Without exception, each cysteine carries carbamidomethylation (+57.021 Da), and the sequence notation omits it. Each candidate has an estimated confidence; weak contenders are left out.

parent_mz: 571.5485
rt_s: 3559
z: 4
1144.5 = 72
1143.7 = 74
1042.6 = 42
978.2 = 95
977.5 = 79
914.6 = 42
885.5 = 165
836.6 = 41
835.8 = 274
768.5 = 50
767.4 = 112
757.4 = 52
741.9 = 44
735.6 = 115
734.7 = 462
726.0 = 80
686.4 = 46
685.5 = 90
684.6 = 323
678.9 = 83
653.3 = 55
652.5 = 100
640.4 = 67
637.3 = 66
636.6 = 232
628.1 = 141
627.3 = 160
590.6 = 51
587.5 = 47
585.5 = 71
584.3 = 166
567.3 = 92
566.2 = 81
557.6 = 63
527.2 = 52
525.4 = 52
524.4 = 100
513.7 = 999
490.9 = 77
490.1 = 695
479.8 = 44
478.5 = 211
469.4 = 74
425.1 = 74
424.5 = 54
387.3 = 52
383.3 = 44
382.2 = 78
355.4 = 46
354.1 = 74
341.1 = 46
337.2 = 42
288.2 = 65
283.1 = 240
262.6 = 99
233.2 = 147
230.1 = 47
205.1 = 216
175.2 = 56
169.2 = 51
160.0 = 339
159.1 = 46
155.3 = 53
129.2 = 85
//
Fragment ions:
175.2 → y1
288.2 → y2
524.4 → y4
262.6 → y4²⁺
767.4 → y6
914.6 → y7
1042.6 → y8
1143.7 → y9
636.6 → y10²⁺
734.7 → y12²⁺
490.1 → y12³⁺
835.8 → y14²⁺
977.5 → y17²⁺
684.6 → y18³⁺
233.2 → b2
205.1 → a2
567.3 → p-H2O⁴⁺
159.1 → W immonium
768.5 → y6 13C
Possible sequences:
- MTPGQVSDPVKTQFGWHVLR	very high
PTMs: none; Chemical formula: C103H159N29O28S; Backbone bonds with an ion: 12 of 19

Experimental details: The sample comes from Methylorubrum extorquens PA1. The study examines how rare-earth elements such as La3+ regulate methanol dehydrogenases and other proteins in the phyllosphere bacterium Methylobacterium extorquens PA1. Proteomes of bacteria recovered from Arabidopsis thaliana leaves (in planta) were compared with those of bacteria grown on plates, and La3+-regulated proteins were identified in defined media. Conditions of this sample: strain: PA1; material: bacterial cells. The protein sample was treated with trypsin for digestion. Acquisition: HCD on Orbitrap Fusion. Fragment tolerance: 0.5 m/z.